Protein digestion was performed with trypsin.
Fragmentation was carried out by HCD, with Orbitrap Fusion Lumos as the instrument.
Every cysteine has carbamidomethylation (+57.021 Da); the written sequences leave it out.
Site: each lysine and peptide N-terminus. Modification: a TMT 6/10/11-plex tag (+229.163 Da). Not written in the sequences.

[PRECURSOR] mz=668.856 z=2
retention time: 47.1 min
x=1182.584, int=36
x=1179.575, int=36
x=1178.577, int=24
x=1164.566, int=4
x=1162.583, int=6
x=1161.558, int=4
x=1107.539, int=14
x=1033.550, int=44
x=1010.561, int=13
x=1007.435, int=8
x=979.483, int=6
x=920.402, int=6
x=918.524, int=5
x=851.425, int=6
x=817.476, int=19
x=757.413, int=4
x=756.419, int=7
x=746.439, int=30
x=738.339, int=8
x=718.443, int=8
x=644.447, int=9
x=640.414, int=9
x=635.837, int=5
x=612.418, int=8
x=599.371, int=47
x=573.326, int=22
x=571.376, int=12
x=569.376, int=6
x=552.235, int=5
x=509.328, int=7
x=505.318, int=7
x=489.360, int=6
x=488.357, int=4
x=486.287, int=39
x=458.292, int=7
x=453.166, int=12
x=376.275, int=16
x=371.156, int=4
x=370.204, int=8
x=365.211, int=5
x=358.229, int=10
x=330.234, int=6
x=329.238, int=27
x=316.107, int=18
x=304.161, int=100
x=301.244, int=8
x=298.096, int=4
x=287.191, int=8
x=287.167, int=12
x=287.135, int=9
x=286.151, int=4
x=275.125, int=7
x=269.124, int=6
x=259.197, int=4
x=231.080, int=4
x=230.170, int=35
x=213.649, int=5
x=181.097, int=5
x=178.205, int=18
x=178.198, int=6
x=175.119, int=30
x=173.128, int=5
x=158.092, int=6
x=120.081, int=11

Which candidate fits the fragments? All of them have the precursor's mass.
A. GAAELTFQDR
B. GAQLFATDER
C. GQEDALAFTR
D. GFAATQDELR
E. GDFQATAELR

B = GAQLFATDER. Looking at matched b and y ions, we get 5 for A, 14 for B, 3 for C, 3 for D and 3 for E.

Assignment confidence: 99%
Matched peaks: 120.081 (immonium F), 158.092 (y(1)-NH3), 175.119 (y(1)), 230.170 (tag ion), 259.197 (a(1)), 286.151 (y(2)-H2O), 287.135 (y(2)-NH3), 287.191 (b(1)), 304.161 (y(2)), 330.234 (a(2)), 358.229 (b(2)), 458.292 (a(3)), 486.287 (b(3)), 571.376 (a(4)), 599.371 (b(4)), 718.443 (a(5)), 738.339 (y(6)), 746.439 (b(5)), 817.476 (b(6)), 851.425 (y(7)), 918.524 (b(7)), 979.483 (y(8)), 1033.550 (b(8)), 1162.583 (b(9))